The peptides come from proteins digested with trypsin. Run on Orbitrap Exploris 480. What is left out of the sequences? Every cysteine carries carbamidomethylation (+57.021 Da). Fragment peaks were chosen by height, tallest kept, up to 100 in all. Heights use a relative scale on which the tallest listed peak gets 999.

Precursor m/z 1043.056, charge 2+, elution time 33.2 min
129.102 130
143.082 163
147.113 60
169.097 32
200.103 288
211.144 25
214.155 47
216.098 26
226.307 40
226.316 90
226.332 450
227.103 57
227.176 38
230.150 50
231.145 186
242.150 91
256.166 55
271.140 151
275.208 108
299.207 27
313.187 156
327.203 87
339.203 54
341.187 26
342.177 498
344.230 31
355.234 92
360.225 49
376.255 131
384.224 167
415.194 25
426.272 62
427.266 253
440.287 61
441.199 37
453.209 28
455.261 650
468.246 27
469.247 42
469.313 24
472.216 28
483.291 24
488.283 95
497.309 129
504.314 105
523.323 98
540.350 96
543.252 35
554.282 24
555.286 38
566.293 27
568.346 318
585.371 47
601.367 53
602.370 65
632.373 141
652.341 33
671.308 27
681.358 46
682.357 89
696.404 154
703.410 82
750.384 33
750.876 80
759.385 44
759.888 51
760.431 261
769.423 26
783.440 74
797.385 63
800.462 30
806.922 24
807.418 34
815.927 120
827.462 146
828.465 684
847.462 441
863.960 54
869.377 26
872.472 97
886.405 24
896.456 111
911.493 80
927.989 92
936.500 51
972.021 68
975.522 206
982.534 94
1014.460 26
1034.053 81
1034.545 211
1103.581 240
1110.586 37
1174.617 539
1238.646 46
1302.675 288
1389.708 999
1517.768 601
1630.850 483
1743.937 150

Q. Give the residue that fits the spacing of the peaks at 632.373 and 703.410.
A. Observed difference: 71.037. Matching residue: alanine (A). Residue mass: 71.037.

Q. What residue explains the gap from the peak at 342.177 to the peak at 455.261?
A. The residue matching the gap of 113.084 is leucine or isoleucine (L/I), residue mass 113.084.

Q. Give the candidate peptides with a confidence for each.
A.
#1 AAAQLLQSQAQQSGAQQTKK - confident

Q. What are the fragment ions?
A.
147.113,y1
275.208,y2
376.255,y3
504.314,y4
632.373,y5
703.410,y6
760.431,y7
847.462,y8
975.522,y9
1103.581,y10
1174.617,y11
1302.675,y12
1389.708,y13
1517.768,y14
759.385,y14^2+
1630.850,y15
815.927,y15^2+
1743.937,y16
872.472,y16^2+
936.500,y17^2+
972.021,y18^2+
143.082,b2
342.177,b4
455.261,b5
568.346,b6
696.404,b7
783.440,b8
911.493,b9
982.534,b10
1110.586,b11
1238.646,b12
129.102,y1-H2O
750.384,y14-H2O^2+
750.876,y14-NH3^2+
806.922,y15-H2O^2+
807.418,y15-NH3^2+
863.960,y16-NH3^2+
927.989,y17-NH3^2+
427.266,a5
540.350,a6
1034.053,p-H2O^2+
1034.545,p-NH3^2+
200.103,int AQ
214.155,int QL-CO
216.098,int QS
227.176,int LL
230.150,int TK
242.150,int QL
271.140,int AAQ
313.187,int AQL
355.234,int QLL
384.224,int AAQL
415.194,int QSQA
426.272,int AQLL
483.291,int QLLQ
759.888,y14^2+ isotope